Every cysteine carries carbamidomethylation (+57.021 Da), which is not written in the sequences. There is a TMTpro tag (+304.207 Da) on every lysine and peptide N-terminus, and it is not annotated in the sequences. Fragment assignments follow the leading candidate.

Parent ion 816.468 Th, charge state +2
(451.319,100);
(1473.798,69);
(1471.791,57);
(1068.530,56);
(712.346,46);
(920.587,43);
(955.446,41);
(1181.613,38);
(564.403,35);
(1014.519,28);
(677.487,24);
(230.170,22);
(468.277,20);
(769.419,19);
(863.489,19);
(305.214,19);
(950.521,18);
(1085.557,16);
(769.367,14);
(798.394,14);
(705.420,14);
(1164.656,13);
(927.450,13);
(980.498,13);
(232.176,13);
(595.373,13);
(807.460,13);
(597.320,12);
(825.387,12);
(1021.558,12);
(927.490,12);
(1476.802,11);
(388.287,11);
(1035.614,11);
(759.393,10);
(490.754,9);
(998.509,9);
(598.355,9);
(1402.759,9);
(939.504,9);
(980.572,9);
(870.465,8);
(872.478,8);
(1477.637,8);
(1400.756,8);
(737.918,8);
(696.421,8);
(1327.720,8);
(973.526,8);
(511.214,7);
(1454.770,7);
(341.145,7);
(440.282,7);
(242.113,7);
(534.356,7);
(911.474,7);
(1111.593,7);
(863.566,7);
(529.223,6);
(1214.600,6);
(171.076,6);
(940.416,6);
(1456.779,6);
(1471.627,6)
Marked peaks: 451.319 = y1, 564.403 = y2, 677.487 = y3, 863.566 = y4, 920.587 = y5, 1035.614 = y6, 1164.656 = y7, 468.277 = b1, 597.320 = b2, 712.346 = b3, 769.367 = b4, 955.446 = b5, 1068.530 = b6, 1181.613 = b7, 440.282 = a1, 927.450 = a5, 807.460 = precursor-H2O^2, 305.214 = cleaved tag
Leading candidate: YEDGWLIK
Estimated confidence: secure, 99%
Elemental formula: C65[13C]14H120N12[15N]4O20
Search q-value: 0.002
Protein match: Glycine cleavage system H protein, mitochondrial (GCSH, P23434)
Measured neutral mass: 1630.921 Da
Cleavage: one end was not made by the enzyme

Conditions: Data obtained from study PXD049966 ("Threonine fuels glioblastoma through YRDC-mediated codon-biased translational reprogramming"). Sampled organism(s): Homo sapiens. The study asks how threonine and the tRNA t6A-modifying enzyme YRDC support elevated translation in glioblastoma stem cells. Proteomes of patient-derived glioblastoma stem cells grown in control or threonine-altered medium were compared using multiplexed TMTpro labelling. Sample details: strain: GSC456; material: glioblastoma stem cells; health: glioblastoma; fraction: 04. The peptides come from proteins digested with trypsin. Fragmentation by HCD; spectra measured on Orbitrap Fusion Lumos.